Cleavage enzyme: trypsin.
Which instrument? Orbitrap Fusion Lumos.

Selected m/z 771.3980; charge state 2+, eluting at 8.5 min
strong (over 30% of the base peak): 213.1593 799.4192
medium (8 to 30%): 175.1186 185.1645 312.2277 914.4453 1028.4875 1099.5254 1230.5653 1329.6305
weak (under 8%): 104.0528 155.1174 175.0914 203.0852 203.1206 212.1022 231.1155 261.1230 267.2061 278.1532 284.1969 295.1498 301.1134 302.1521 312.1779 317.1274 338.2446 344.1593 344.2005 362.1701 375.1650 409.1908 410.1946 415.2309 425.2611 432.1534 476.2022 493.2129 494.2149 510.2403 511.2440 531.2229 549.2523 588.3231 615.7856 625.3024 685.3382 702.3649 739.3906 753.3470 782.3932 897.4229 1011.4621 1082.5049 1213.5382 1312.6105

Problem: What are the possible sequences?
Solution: VLVMANDPNYLHR, near certain, 99%

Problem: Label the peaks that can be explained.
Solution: 799.4192 y6, 213.1593 b2, 1099.5254 y9, 1230.5653 y10, 185.1645 a2, 1028.4875 y8, 312.2277 b3, 1329.6305 y11, 914.4453 y7, 175.1186 y1, 312.1779 y2, 782.3932 y6-NH3, 203.1206 VM-CO internal, 231.1155 VM internal, 302.1521 VMA internal, 425.2611 y3, 1082.5049 y9-NH3, 432.1534 MAND internal, 588.3231 y4, 1213.5382 y10-NH3, 615.7856 y10++, 203.0852 MA internal, 1011.4621 y8-NH3, 301.1134 AND internal, 702.3649 y5, 344.2005 LVM internal, 175.0914 MA-CO internal, 104.0528 Imm-M, 295.1498 y2-NH3, 317.1274 MAN internal, 1312.6105 y11-NH3, 685.3382 y5-NH3, 375.1650 PNY internal, 897.4229 y7-NH3, 212.1022 PN internal

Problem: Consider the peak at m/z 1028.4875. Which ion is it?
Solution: It is y8 at m/z 1028.4875: the last 8 residues (NDPNYLHR), charge 1+.

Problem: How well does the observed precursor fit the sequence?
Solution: A theoretical m/z of 771.3983 puts the error at -0.4 ppm.

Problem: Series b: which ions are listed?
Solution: b2 and b3.